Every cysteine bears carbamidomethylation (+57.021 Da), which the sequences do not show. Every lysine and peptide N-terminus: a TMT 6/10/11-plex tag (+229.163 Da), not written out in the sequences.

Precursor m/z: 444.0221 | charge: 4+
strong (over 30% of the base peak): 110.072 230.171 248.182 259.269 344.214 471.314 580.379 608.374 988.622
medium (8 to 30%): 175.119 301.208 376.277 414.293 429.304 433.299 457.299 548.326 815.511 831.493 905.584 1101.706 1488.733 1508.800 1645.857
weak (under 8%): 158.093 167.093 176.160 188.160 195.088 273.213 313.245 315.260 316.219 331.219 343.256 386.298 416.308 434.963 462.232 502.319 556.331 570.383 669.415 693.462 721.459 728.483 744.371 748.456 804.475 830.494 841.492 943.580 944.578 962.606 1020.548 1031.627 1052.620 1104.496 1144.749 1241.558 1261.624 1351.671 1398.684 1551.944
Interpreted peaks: y1 +K = 376.277, y2 +G = 433.299, y3 +N(deam) = 548.326, y4 +K = 905.584, y5 +M(ox) = 1052.620, b1 +A = 301.208, b2 +L = 414.293, b3 +G = 471.314, b4 +H = 608.374, b5 +L = 721.459, y5-CH4SO = 988.622, y6-CH4SO = 1101.706, a1 = 273.213, a2 = 386.298, a4 = 580.379, a5 = 693.462, H immonium = 110.072, intact tag = 230.171
First choice: ALGHLM(ox)KN(deam)GK - almost certain, 99%
Precursor mass error: +0.3 ppm; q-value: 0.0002; Neutral mass: 1772.059 Da; Residues whose order the peaks leave open: none

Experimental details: The origin of the sample is Bacillus subtilis PY79. Sample details: strain: PY79; material: mature spores; extract: high pH reversed-phase peptide fraction; fraction: 6. Cleavage enzyme: trypsin. Recorded on Orbitrap Fusion.